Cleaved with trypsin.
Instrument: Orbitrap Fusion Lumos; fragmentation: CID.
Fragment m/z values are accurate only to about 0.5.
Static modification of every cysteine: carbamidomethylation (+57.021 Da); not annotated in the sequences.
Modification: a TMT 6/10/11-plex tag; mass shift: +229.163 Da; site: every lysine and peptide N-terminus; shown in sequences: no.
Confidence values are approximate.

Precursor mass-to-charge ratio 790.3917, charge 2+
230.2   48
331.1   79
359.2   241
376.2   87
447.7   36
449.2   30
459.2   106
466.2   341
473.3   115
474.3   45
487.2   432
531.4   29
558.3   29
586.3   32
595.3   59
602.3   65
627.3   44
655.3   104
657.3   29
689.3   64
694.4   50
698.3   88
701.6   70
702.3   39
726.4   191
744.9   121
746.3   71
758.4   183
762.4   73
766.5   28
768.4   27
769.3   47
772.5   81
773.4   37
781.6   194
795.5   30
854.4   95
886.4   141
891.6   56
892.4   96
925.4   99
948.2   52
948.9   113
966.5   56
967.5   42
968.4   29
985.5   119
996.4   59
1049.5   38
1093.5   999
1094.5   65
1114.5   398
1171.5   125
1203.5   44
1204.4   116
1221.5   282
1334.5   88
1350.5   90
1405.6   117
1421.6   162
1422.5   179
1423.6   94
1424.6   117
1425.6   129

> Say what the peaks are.
466.2 is y4 | 595.3 is y5 +E | 694.4 is y6 +V | 854.4 is y7 +C | 925.4 is y8 +A | 996.4 is y9 +A | 1093.5 is y10 +P | 1221.5 is y11 +Q | 359.2 is b1 +E | 487.2 is b2 +Q | 655.3 is b4 +PA | 726.4 is b5 +A | 886.4 is b6 +C | 985.5 is b7 +V | 1114.5 is b8 +E | 1171.5 is b9 +G | 1334.5 is b10 +Y | 1405.6 is b11 +A | 449.2 is y4-NH3 | 1203.5 is y11-H2O | 1204.4 is y11-NH3 | 602.3 is y11-H2O^2 | 331.1 is a1 | 459.2 is a2 | 627.3 is a4 | 698.3 is a5 | 781.6 is precursor-H2O^2 | 1094.5 is y10 M+1

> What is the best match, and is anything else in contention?
- EQPAACVEGYAR [99%]

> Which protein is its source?
Peroxisome proliferator-activated receptor gamma coactivator-related protein 1 (PPRC1, Q5VV67), residues 466 to 477.